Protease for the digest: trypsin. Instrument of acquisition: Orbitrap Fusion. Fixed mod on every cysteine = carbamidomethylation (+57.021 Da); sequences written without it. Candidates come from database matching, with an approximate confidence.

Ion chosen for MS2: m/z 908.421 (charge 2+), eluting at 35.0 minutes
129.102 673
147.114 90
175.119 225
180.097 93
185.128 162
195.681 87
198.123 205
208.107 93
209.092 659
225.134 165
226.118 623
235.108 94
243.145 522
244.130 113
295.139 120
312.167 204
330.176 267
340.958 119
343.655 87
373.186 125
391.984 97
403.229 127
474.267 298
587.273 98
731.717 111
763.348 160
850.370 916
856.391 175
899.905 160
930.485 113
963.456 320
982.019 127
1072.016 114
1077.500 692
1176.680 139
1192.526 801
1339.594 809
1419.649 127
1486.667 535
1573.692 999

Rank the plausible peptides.
NKSFFDNISCEAVER
Probability correct: 0.99
Other contenders: nothing close

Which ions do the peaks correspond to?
{"1573.69": "y13", "850.37": "y7", "1339.59": "y11", "1192.53": "y10", "1077.50": "y9", "226.12": "b2-NH3", "1486.67": "y12", "243.15": "b2", "963.46": "y8", "474.27": "y4", "330.18": "b3", "175.12": "y1", "312.17": "b3-H2O", "225.13": "b2-H2O", "899.91": "precursor-NH3++", "403.23": "y3", "235.11": "int. SF"}

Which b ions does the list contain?
b2 and b3.

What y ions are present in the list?
y1, y3, y4, y7, y8, y9, y10, y11, y12 and y13.

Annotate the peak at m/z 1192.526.
The m/z 1192.526 peak is y10, meaning the last 10 residues (DNISCEAVER), charge 1+.

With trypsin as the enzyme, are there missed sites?
n = 1; after K2.